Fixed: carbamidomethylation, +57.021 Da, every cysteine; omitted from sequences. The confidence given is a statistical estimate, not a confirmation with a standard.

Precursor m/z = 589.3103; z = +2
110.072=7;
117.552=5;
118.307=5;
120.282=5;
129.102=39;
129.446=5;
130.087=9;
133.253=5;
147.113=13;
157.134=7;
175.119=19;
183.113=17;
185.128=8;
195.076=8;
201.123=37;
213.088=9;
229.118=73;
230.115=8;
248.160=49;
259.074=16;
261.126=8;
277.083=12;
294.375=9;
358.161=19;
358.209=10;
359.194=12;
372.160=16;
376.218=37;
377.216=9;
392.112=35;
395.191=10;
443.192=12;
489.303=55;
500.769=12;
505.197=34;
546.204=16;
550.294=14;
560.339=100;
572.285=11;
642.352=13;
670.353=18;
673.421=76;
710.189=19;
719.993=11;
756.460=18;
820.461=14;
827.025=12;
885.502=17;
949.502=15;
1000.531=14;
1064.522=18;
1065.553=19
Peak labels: {"147.113": "y1 +K", "248.160": "y2 +T", "376.218": "y3 +Q", "489.303": "y4 +L", "560.339": "y5 +A", "673.421": "y6 +I", "820.461": "y7 +M[Oxidation]", "949.502": "y8 +E", "1064.522": "y9 +D", "229.118": "b2 +LD", "358.161": "b3 +E", "505.197": "b4 +M[Oxidation]", "129.102": "y1-H2O", "130.087": "y1-NH3", "358.209": "y3-H2O", "359.194": "y3-NH3", "756.460": "y7-CH4SO", "885.502": "y8-CH4SO", "1000.531": "y9-CH4SO", "201.123": "a2", "157.134": "int(IA-CO)", "185.128": "int(IA)", "230.115": "int(QT)", "259.074": "int(EM[Oxidation]-H2O)", "261.126": "int(M[Oxidation]I)", "277.083": "int(EM[Oxidation])", "392.112": "int(DEM[Oxidation])"}
Proposed peptide: LDEM[Oxidation]IALQTK 99%
Modified residues: oxidation on M4
Formula: C50H88N12O18S
Protein match: Secretogranin-3 (SCG3, Q8WXD2)
Precursor neutral mass: 1176.606 Da
Order taken from the database: none

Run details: This sample is of Homo sapiens origin. Peptide fragmentation: HCD.